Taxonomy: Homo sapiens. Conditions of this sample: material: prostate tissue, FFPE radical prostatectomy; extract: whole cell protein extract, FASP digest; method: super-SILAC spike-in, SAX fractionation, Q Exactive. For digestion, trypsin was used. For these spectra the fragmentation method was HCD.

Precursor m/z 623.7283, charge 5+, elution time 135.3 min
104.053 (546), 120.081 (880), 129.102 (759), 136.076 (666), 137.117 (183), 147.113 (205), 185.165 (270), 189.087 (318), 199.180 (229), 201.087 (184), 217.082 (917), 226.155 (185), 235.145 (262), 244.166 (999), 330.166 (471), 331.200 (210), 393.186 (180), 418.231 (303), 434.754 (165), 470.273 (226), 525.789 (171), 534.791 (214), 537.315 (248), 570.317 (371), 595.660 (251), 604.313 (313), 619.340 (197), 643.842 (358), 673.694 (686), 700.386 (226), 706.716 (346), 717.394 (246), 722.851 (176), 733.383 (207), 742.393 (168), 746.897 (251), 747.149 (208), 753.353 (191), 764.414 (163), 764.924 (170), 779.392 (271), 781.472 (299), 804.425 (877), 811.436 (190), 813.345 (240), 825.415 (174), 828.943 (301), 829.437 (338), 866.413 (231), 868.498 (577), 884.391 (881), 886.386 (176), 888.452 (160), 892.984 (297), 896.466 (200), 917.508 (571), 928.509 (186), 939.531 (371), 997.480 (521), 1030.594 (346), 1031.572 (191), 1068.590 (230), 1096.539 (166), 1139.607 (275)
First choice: MGDTHTGLALVYAKEQLFAEASGARPGVPK
Estimated confidence: 99%
Not ruled out: none
Explained intensity: 64%; Source protein: von Willebrand factor A domain-containing protein 1 (VWA1, Q6PCB0); Residues: 108-137; Organism: Homo sapiens; Observed mass: 3113.605 Da; Residues the ladder does not order: M1-L8, G23-V28
Identified fragments:
- 244.166: y2
- 217.082: internal-DT
- 884.391: b9
- 120.081: immonium F
- 129.102: y1-H2O
- 673.694: y19+++
- 136.076: immonium Y
- 868.498: y9
- 104.053: immonium M
- 997.480: b10
- 570.317: y12++
- 939.531: y10
- 643.842: y13++
- 706.716: y20+++
- 829.437: y16++ iso1
- 189.087: internal-DT-CO
- 828.943: y16++
- 781.472: y8
- 892.984: y17++
- 1139.607: y12
- 595.660: y17+++
- 813.345: b8
- 1068.590: y11
- 700.386: y14++
- 470.273: y10++
- 534.791: y11++
- 147.113: y1
- 619.340: y18+++
- 928.509: y18++
- 226.155: y2-H2O
- 201.087: internal-AE
- 525.789: y11-H2O++
- 1096.539: b11
- 434.754: y9++
- 764.414: y15++